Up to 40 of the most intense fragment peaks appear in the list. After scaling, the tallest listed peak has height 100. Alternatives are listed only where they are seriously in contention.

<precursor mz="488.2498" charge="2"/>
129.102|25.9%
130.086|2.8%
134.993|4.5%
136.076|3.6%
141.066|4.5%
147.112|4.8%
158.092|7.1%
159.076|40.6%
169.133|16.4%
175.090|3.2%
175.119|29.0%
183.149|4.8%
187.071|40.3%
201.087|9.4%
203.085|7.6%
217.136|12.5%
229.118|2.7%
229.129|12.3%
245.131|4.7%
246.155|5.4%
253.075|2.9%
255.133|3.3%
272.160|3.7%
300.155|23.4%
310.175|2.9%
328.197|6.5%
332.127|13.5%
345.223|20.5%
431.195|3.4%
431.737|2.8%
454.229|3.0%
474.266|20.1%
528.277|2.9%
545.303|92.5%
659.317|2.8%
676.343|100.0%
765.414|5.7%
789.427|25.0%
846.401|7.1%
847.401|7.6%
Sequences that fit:
* DALMAEVAR, probability 0.99
PTMs: none
Mass error: -0.5 ppm
Matched intensity: 83%
Cleavages seen: 7 of 8
Neutral mass: 974.485 Da
Residues whose order the peaks leave open: D1-A2
Assigned peaks:
129.102|25.9% ?
130.086|2.8% ?
134.993|4.5% ?
136.076|3.6% ?
141.066|4.5% ?
147.112|4.8% ?
158.092|7.1% y1-NH3+
159.076|40.6% a2+
169.133|16.4% ?
175.090|3.2% MA-CO internal
175.119|29.0% y1+
183.149|4.8% ?
187.071|40.3% b2+
201.087|9.4% AE internal
203.085|7.6% MA internal
217.136|12.5% LM-CO internal
229.118|2.7% EV internal
229.129|12.3% y2-NH3+
245.131|4.7% LM internal
246.155|5.4% y2+
253.075|2.9% ?
255.133|3.3% ?
272.160|3.7% a3+
300.155|23.4% b3+
310.175|2.9% ?
328.197|6.5% y3-NH3+
332.127|13.5% MAE internal
345.223|20.5% y3+
431.195|3.4% b4+
431.737|2.8% ?
454.229|3.0% ?
474.266|20.1% y4+
528.277|2.9% y5-NH3+
545.303|92.5% y5+
659.317|2.8% y6-NH3+
676.343|100.0% y6+
765.414|5.7% ?
789.427|25.0% y7+
846.401|7.1% ?
847.401|7.6% ?

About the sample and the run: Enzymatic digestion was performed using trypsin. MS instrument: Orbitrap Fusion.